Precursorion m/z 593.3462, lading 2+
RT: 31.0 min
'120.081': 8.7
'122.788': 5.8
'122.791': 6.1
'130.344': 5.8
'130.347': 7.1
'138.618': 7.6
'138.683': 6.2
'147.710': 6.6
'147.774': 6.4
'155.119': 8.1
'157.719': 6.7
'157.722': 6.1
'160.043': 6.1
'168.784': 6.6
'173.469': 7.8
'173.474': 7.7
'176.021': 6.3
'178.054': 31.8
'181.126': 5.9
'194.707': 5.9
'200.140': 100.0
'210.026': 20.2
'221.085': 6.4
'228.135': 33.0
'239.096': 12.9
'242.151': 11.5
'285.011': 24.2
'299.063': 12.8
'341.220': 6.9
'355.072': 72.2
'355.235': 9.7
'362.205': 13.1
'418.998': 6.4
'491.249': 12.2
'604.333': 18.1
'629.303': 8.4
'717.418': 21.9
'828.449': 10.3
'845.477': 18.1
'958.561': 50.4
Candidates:
1) [Carbamidomethyl]-GILQLLETNK: 0.65
Neutral mass: 1184.678 Da
Peak identities: a2 at 200.14; b2 at 228.14; internal LQ at 242.15; b3 at 341.22; internal ILQ at 355.24; y3 at 362.21; y4 at 491.25; y5 at 604.33; y6 at 717.42; y7-NH3 at 828.45; y7 at 845.48; y8 at 958.56

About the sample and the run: Sample species: Candidatus Kuenenia stuttgartensis. Sample details: run type: fraction series; strain: CSTR1; material: cell extract; extract: size exclusion fraction F4 (0.5 mL); fraction: F4. Proteins were proteolysed with trypsin. Fragment spectra were generated by HCD and measured on Orbitrap Fusion.